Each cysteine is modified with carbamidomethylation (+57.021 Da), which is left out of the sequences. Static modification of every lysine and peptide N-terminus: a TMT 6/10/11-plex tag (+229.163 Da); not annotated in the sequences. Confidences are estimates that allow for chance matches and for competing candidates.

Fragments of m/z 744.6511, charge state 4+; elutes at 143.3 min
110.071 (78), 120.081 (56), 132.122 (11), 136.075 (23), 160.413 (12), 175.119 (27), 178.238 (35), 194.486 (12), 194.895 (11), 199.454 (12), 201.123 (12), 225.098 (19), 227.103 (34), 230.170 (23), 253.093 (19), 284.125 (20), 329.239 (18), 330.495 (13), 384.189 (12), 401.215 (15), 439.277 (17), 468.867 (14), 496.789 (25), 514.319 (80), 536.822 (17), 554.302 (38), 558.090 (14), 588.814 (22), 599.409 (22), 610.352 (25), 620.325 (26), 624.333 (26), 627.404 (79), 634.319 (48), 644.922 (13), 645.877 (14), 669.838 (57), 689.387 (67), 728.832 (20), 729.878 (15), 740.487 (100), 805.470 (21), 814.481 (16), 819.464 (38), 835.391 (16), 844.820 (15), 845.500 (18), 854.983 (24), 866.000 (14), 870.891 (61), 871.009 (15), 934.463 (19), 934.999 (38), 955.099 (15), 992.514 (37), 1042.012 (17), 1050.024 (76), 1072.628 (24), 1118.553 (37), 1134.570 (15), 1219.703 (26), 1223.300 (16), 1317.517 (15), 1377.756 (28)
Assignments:
  175.119 y1 +R
  401.215 y3 +PE
  845.500 y5 +SK
  1072.628 y8 +GAV
  536.822 y8(2+)
  1219.703 y9 +F
  610.352 y9(2+)
  645.877 y10(2+) +A
  689.387 y11(2+) +S
  819.464 y13(2+) +FL
  854.983 y14(2+) +A
  934.999 y15(2+) +C
  992.514 y16(2+) +D
  1050.024 y17(2+) +D
  1118.553 y18(2+) +H
  329.239 b1 +V
  514.319 b3 +AN
  627.404 b4 +I
  740.487 b5 +L
  439.277 b6(2+) +H
  496.789 b7(2+) +D
  554.302 b8(2+) +D
  634.319 b9(2+) +C
  669.838 b10(2+) +A
  384.189 y3-NH3
  599.409 a4
  201.123 int LS
  225.098 int HD-CO
  227.103 int PE
  253.093 int HD
  110.071 H immonium
  120.081 F immonium
  230.170 whole tag
Possible peptides: {"VANILHDDCAFLSAFGAVSKPER": 0.99}
Intensity explained: 68% | Cleavages seen: 16 of 22 | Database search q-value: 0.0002 | Protein match: Endoplasmic reticulum protein 44 (ERP44, A0ABI7X669)

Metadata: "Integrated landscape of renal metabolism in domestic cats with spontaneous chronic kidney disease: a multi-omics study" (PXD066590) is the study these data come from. Species: Felis catus. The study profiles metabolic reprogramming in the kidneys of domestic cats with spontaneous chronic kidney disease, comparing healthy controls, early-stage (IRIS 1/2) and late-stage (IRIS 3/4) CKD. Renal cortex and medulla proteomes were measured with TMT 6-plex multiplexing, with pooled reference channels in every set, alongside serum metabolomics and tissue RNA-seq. Peptides were generated by digestion with trypsin. The instrument in this experiment was Orbitrap Fusion Lumos.